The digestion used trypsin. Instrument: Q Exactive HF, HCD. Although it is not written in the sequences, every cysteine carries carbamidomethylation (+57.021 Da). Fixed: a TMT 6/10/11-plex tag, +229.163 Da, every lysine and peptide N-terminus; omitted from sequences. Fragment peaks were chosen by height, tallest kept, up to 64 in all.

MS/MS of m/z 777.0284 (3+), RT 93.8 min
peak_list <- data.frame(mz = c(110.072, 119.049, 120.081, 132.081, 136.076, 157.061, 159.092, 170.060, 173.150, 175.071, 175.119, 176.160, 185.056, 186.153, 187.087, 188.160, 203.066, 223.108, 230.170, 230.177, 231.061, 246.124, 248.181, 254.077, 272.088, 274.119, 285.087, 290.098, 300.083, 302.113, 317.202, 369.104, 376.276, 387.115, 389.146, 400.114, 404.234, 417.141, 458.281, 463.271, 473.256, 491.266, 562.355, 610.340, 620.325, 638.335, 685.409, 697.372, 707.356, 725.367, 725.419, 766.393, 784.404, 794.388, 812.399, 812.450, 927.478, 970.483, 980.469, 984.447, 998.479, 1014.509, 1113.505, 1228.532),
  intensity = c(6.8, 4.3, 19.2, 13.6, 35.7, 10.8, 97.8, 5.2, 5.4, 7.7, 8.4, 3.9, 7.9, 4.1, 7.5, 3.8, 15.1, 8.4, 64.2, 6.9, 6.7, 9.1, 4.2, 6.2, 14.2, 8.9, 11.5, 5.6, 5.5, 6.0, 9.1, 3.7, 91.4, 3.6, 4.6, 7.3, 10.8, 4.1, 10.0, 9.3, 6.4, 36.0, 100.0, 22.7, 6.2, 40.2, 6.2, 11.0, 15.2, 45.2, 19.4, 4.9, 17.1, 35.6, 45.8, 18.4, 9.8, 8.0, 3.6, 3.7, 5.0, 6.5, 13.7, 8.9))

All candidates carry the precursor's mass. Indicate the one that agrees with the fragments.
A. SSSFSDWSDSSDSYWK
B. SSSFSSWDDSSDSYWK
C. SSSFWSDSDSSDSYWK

It's B: SSSFSSWDDSSDSYWK. Ion matches (b and y): 13 for A, 15 for B and 12 for C.

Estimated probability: 99%
Peak identities:
m/z 562.355: y2
m/z 159.092: imm W
m/z 376.276: y1
m/z 230.170: cleaved tag
m/z 812.399: b6
m/z 725.367: b5
m/z 638.335: b4
m/z 491.266: b3
m/z 136.076: imm Y
m/z 794.388: b6-H2O
m/z 610.340: a4
m/z 725.419: y3
m/z 120.081: imm F
m/z 812.450: y4
m/z 784.404: a6
m/z 707.356: b5-H2O
m/z 203.066: DS internal
m/z 272.088: DSS-H2O internal
m/z 1113.505: b8
m/z 697.372: a5
m/z 157.061: SS-H2O internal
m/z 404.234: b2
m/z 927.478: y5
m/z 463.271: a3
m/z 317.202: b1
m/z 246.124: SW-CO internal
m/z 274.119: SW internal
m/z 1228.532: b9
m/z 970.483: a7
m/z 185.056: DS-H2O internal
m/z 175.071: SS internal
m/z 231.061: DD internal
m/z 1014.509: y6
m/z 473.256: b3-H2O
m/z 620.325: b4-H2O
m/z 302.113: WD internal
m/z 290.098: DSS internal
m/z 998.479: b7
m/z 389.146: SWD internal
m/z 417.141: WDD internal
m/z 980.469: b7-H2O